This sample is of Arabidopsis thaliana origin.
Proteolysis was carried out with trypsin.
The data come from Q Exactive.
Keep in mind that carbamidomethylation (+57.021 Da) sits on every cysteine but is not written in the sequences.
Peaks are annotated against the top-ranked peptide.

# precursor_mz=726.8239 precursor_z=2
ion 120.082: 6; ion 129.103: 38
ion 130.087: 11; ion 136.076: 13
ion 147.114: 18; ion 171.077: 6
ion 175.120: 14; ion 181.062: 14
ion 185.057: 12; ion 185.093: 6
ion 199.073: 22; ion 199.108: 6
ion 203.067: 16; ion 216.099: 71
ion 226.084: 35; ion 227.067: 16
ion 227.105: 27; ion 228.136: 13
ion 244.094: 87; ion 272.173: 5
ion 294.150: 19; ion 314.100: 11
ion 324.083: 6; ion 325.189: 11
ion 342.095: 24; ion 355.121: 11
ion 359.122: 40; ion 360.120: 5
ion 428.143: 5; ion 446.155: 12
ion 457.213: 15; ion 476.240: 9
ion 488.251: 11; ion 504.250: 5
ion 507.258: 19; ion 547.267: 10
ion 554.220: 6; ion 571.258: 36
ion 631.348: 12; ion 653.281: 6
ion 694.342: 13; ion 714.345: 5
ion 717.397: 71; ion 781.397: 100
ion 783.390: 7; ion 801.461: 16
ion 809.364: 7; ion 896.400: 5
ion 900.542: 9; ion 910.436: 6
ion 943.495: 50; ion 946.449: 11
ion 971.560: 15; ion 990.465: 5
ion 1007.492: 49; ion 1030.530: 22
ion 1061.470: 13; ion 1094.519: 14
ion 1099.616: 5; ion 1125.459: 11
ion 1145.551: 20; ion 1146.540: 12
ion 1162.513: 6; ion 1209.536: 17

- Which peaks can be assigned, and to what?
  y1 147.114
y2 294.150
y3 457.213
y4 571.258
y6 781.397
y7 910.436
y8 1007.492
y8²⁺ 504.250
y9 1094.519
b2 244.094
b3 359.122
b4 446.155
y1-H2O 129.103
y1-NH3 130.087
y4-CH4SO 507.258
y6-CH4SO 717.397
y8-CH4SO 943.495
y8-NH3 990.465
y9-CH4SO 1030.530
y10-CH4SO 1145.551
b2-H2O 226.084
b2-NH3 227.067
b3-NH3 342.095
b4-H2O 428.143
a2 216.099
int. DS-H2O 185.057
int. SP 185.093
int. PE-CO 199.108
int. DS 203.067
int. PE 227.105
int. IN 228.136
int. PIN 325.189
int. PINY 488.251
int. PEPINY 714.345
Y immonium 136.076

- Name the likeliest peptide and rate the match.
  1. NEDSPEPINYM[Oxidation]K [0.99]

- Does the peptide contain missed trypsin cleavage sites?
  No missed cleavages.